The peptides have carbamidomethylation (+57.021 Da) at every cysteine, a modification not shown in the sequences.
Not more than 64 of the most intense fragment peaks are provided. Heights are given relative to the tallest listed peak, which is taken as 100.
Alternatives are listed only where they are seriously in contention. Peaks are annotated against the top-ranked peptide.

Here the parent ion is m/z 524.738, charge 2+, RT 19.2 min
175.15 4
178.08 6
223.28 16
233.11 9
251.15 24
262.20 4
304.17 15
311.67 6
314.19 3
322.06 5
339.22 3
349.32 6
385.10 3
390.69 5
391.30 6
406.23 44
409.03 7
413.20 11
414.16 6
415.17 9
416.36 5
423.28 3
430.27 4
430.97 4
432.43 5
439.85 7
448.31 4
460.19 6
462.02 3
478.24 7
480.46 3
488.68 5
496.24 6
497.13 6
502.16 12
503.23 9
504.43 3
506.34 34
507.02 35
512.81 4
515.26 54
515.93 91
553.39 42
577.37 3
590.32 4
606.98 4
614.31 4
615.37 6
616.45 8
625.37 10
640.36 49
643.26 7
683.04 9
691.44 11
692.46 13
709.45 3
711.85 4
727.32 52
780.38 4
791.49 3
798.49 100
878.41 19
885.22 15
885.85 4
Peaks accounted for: y1 175.15 | y2 262.20 | y3 349.32 | y4 406.23 | y5 553.39 | y6 640.36 | y7 727.32 | y8 798.49 | y9 885.22 | b2 251.15 | b3 322.06 | b5 496.24 | b6 643.26 | y7-H2O 709.45 | y8-H2O 780.38 | b2-H2O 233.11 | b3-H2O 304.17 | b4-H2O 391.30 | b5-H2O 478.24 | b6-H2O 625.37 | a2 223.28 | prec-H2O(2+) 515.93
Top hit: YSASSFGSSR
P(correct): 99%
Intensity explained: 59% | Observed mass: 1047.461 Da | Peptide ends: one end was not made by the enzyme | Order not fixed by the main ion series: none

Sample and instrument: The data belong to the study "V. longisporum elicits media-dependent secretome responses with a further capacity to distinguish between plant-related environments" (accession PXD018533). The biological material was derived from Verticillium longisporum. Conditions of this sample: strain: Vl43; material: culture supernatant (exoproteome); medium: simulated xylem medium; time: 4 days in test medium after 4 days pre-culture. The protease here was trypsin. Instrument: LTQ Orbitrap Velos; fragmentation: CID. Fragment m/z values are accurate only to about 0.5.